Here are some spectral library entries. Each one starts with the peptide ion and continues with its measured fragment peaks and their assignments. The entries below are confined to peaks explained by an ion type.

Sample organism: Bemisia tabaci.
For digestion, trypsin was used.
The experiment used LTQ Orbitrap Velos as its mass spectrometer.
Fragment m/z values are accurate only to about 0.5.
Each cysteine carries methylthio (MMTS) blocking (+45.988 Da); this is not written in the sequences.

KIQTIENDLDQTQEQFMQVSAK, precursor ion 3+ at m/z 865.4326
532.3 29 y5
584.3 18 b5
649.0 18 y11^2
663.3 36 y6
664.4 14 y6 isotope
691.5 15 b12-H2O^2
700.6 17 b12^2
713.3 18 b6 or y12^2
761.5 7 y13-H2O^2
764.5 14 b13^2
770.4 11 y13^2
810.4 50 y7
811.5 20 y7 isotope
828.8 33 b14^2
893.1 14 b15^2
938.4 39 y8
939.5 18 y8 isotope
941.6 8 y16^2
942.4 7 b8
966.6 23 b16^2
1023.1 22 b17-H2O^2
1050.5 8 y9-NH3
1055.4 26 b9
1056.4 16 b9 isotope
1067.4 47 y9
1068.4 32 y9 isotope
1096.1 41 b18^2
1136.7 57 b19-H2O^2
1145.6 100 b19^2
1170.4 22 b10
1171.6 10 b10 isotope
1189.0 31 b20^2
1195.4 17 y10
1196.4 15 y10 isotope
1215.7 10 b21-H2O^2
1224.6 16 b21^2 or y21-H2O^2
1296.5 10 y11
1298.5 13 b11
1399.5 12 b12
1400.5 10 b12 isotope
Confidence: confident

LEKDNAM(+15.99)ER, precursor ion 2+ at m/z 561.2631
215.2 4 a2
243.2 3 b2
440.5 100 y7^2
451.3 4 y3
452.4 1 y3 isotope
486.3 10 b4
495.9 15 y8-H2O^2
504.9 17 y8^2
522.0 11 y4
523.1 2 y4 isotope
552.5 34 parent-H2O^2
572.3 3 a5
600.3 2 b5
636.3 20 y5
637.2 5 y5 isotope
751.3 43 y6
752.3 14 y6 isotope
862.4 2 y7-NH3
879.3 18 y7
880.3 7 y7 isotope
947.3 2 b8
Confidence: fairly confident

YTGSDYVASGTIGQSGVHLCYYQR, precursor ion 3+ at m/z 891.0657
466.2 3 y3
524.2 4 b5
687.3 3 b6
729.1 15 y12^2
768.3 13 b7-H2O
769.3 5 b7-H2O isotope
778.3 4 y5
785.5 7 y13^2
786.3 10 b7
787.4 2 b7 isotope
839.4 4 b8-H2O
857.4 5 b8
858.4 2 b8 isotope
864.6 32 y15^2
908.1 39 y16^2
943.6 100 y17^2
993.1 45 y18^2
1028.3 8 y7
1029.3 2 y7 isotope
1074.7 35 y19^2
1132.1 17 y20^2
1175.6 13 y21^2
1204.2 62 y22^2
1456.6 6 y12
1457.5 6 y12 isotope
Confidence: confident

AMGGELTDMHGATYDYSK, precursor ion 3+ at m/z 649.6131
626.2 7 y17^3
694.9 7 y12^2
742.3 2 y13-H2O^2
751.4 14 y13^2
775.3 2 b8
776.3 2 y6
816.0 2 y14^2
844.4 7 y15^2
864.1 3 y16-H2O^2
873.1 100 y16^2
Confidence: confident